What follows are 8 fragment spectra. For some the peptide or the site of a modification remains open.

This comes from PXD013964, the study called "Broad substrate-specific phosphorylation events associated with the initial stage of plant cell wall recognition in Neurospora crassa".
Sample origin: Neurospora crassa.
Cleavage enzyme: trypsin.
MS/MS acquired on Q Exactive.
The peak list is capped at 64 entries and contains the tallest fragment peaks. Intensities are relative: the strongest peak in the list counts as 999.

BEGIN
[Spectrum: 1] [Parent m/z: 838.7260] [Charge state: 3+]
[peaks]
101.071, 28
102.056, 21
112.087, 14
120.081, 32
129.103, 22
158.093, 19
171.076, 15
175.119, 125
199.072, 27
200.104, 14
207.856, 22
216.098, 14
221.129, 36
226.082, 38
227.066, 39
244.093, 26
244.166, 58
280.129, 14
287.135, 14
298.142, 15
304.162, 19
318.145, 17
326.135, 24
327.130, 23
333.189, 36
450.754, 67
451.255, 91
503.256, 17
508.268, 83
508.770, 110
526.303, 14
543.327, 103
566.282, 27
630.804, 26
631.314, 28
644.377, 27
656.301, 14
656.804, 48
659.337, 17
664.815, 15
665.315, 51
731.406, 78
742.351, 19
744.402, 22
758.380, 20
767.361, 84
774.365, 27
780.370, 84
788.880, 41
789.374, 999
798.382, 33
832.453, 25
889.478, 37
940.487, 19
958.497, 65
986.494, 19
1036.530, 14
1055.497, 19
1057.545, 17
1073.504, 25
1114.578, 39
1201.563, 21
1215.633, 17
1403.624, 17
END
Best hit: ENTSGPRPYAQTGVS(+79.97)GTSTPIGTR
Chance of being right: 0.95
Fragment annotation:
y1 175.119
y5 543.327
y7 731.406
y10-H3PO4 958.497
b2-NH3 227.066
y12-H3PO4 1114.578
b2-H2O 226.082
y9 889.478
y3 333.189
imm(Q) 101.071
y6 644.377
b2 244.093
b10 1073.504
y8 832.453
b3-H2O 327.130
b11 1201.563
a1 102.056
y1-NH3 158.093
b7 742.351
b10-H2O 1055.497
y13-H3PO4 1215.633
y5-NH3 526.303
internal QTG 287.135
imm(R-NH3) 112.087
y21-H3PO4++ 1036.530
a2 216.098

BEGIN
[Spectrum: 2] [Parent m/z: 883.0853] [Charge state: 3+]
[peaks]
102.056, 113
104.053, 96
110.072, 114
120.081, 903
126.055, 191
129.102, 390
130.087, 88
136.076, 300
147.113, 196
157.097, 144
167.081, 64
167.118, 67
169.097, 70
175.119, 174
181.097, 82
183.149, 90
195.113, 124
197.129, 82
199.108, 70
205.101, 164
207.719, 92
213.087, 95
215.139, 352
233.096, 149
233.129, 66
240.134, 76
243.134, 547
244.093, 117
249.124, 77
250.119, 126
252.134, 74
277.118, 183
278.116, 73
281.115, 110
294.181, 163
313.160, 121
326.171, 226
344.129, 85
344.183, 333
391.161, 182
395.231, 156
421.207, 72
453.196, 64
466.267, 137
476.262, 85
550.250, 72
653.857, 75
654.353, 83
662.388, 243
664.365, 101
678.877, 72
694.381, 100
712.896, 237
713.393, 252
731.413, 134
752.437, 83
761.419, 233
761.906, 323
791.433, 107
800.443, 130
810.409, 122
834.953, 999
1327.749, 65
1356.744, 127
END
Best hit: LETMFENYPPPEEIKS(+79.97)PVATFK
Chance of being right: 0.99
Fragment annotation:
imm(F) 120.081
b2 243.134
y1-H2O 129.102
a2 215.139
b3 344.183
imm(Y) 136.076
y13-H3PO4++ iso1 713.393
y6 662.388
y13-H3PO4++ 712.896
y14-H3PO4++ 761.419
b3-H2O 326.171
y1 147.113
internal FE 277.118
internal FEN 391.161
internal TM-CO 205.101
y2 294.181
y3 395.231
internal TM 233.096
y4 466.267
y7-H3PO4 731.413
internal NY-CO 250.119
internal PP 195.113
y14++ 810.409
internal EN 244.093
imm(E) 102.056
y12-H3PO4++ 664.365
internal PPEEIK 694.381
imm(M) 104.053
y1-NH3 130.087
internal PV 197.129
internal TF 249.124
internal NY 278.116
internal PPPE 421.207
internal PPPEE 550.250
internal PP-CO 167.118
internal PPEE 453.196

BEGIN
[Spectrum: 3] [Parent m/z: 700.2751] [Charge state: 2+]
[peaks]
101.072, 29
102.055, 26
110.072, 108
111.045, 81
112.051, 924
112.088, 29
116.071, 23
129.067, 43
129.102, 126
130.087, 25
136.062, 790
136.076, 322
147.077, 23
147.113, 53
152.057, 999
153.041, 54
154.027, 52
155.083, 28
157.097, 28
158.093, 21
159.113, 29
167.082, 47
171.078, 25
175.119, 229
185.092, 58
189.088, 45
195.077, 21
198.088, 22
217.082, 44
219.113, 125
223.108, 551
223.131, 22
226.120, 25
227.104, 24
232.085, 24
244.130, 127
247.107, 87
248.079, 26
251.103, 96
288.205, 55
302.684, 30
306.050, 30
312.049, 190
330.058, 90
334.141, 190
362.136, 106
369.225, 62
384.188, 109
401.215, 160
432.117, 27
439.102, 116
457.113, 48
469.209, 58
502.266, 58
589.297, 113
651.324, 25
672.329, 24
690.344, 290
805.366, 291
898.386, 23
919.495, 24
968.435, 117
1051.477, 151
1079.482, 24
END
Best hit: SYT(+79.97)YDTSTPER
Chance of being right: 0.99
Fragment annotation:
a2 223.108
imm(Y) 136.076
y7 805.366
y6 690.344
y1 175.119
b3-H3PO4 334.141
y3 401.215
y9-H3PO4 1051.477
y8 968.435
y5 589.297
y3-NH3 384.188
b2 251.103
y4 502.266
imm(R-NH3) 112.088
b3 432.117
imm(E) 102.055
y6-H2O 672.329
y1-NH3 158.093

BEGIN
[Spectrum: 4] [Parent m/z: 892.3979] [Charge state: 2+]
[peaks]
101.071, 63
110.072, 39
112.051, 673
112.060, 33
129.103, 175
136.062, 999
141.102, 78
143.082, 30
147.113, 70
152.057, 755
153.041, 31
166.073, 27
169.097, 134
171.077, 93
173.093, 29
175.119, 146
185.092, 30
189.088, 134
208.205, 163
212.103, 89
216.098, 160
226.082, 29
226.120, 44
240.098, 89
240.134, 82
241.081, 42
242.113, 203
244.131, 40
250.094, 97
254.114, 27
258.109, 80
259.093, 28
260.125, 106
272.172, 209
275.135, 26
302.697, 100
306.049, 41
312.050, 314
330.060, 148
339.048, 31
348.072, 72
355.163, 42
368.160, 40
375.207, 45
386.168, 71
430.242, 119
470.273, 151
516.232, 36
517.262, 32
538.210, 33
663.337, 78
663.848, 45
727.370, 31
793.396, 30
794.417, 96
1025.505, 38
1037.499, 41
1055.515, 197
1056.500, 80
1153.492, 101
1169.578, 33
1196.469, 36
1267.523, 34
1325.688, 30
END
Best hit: STSQLNPASSSSS(+79.97)PTPR
Chance of being right: 0.45
Also possible: STSQLNPASSS(+79.97)SSPTPR, probability 0.10; STSQLNPASS(+79.97)SSSPTPR, probability 0.10; STSQLNPAS(+79.97)SSSSPTPR, probability 0.10
Same sequence; the site is what is uncertain.
Fragment annotation for the first candidate:
y2 272.172
y11-H3PO4 1055.515
y4 470.273
y1 175.119
b2 189.088
y11 1153.492
b2-H2O 171.077
b3-H2O 258.109
b4-H2O 386.168
imm(Q) 101.071
y12 1267.523
b5 517.262

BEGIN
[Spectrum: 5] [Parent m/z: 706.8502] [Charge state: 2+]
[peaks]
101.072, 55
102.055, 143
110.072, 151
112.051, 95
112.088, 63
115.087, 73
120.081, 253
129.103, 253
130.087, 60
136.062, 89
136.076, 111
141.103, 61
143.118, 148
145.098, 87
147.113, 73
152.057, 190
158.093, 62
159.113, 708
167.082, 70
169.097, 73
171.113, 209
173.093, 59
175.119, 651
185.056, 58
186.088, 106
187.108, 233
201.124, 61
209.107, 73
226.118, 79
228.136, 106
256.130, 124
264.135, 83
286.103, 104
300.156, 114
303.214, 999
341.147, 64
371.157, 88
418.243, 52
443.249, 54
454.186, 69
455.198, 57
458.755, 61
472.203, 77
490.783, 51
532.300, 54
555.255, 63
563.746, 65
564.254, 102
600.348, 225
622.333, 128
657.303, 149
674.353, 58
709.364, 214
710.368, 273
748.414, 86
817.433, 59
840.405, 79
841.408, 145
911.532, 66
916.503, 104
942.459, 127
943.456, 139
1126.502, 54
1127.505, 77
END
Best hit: GLEVVS(+79.97)PYKGQR
Chance of being right: 0.99
Fragment annotation:
y1 175.119
b2 171.113
a2 143.118
imm(E) 102.055
b3 300.156
imm(Y) 136.076
y8-H3PO4 916.503
y6 748.414
imm(R-NH3) 112.088
y1-NH3 158.093
y8-H3PO4++ 458.755
y7-H3PO4 817.433
imm(Q) 101.072

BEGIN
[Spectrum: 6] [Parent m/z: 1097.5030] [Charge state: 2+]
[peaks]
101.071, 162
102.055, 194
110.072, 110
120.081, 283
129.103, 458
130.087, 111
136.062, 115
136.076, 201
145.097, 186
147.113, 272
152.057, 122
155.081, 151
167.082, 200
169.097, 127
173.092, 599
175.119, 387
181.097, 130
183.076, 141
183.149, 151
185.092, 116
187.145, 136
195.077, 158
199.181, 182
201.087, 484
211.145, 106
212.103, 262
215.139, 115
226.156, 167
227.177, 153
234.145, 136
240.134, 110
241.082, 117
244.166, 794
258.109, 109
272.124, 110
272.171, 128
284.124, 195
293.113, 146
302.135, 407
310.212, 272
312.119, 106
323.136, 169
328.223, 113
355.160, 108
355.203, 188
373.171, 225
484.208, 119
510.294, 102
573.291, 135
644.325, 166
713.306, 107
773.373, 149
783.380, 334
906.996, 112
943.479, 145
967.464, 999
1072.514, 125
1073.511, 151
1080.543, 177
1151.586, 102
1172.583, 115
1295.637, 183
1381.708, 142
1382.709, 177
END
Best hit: FDLS(+79.97)PTGTGSALPSPGQYYR
Chance of being right: 0.70
Also possible: FDLSPTGT(+79.97)GSALPSPGQYYR, probability 0.15; FDLSPT(+79.97)GTGSALPSPGQYYR, probability 0.10
Same sequence; the site is what is uncertain.
Fragment annotation for the first candidate:
y8 967.464
y1 175.119
y6 783.380
imm(F) 120.081
imm(Y) 136.076
y12 1295.637
y9 1080.543
imm(Q) 101.071
y10 1151.586

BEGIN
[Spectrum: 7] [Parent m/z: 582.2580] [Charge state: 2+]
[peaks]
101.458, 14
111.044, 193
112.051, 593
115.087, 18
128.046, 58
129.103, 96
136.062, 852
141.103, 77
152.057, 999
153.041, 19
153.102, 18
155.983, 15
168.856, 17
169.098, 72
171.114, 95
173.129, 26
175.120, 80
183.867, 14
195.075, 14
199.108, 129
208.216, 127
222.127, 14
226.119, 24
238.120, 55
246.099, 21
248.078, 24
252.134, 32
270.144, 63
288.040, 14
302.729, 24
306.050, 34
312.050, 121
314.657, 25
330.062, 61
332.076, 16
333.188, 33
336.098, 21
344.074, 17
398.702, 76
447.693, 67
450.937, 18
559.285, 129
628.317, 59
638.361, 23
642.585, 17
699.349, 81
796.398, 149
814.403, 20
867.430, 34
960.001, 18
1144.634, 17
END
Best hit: TPAPAS(+79.97)PEASR
Chance of being right: 0.99
Fragment annotation:
y8-H3PO4 796.398
b2 199.108
y5 559.285
a2 171.114
y7-H3PO4 699.349
y1 175.120
y8-H3PO4++ 398.702
y8++ 447.693
b3 270.144
y6-H3PO4 628.317
y9-H3PO4 867.430
y3 333.188
b3-H2O 252.134
y6-H3PO4++ 314.657
internal PAS(+79.97) 336.098

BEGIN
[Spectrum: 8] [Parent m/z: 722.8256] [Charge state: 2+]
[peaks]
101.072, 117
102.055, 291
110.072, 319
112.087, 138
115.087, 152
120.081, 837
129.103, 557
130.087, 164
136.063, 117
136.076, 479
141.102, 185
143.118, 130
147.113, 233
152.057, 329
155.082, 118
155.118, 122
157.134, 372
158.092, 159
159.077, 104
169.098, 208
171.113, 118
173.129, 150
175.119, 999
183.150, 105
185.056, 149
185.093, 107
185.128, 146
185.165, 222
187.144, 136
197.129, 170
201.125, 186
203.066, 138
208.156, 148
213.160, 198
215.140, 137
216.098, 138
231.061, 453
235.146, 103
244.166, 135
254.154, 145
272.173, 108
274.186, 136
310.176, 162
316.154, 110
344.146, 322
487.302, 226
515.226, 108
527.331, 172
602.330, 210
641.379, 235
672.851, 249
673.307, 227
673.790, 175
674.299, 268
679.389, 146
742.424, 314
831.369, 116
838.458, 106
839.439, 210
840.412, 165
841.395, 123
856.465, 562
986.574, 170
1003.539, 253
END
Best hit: DDLFNTNAS(+79.97)IVR
Chance of being right: 0.98
Fragment annotation:
y1 175.119
imm(F) 120.081
y8-H3PO4 856.465
b2 231.061
b3 344.146
y7-H3PO4 742.424
y9-H3PO4 1003.539
y6-H3PO4 641.379
y5-H3PO4 527.331
y1-NH3 158.092
imm(R-NH3) 112.087
a2 203.066
y2 274.186
a3 316.154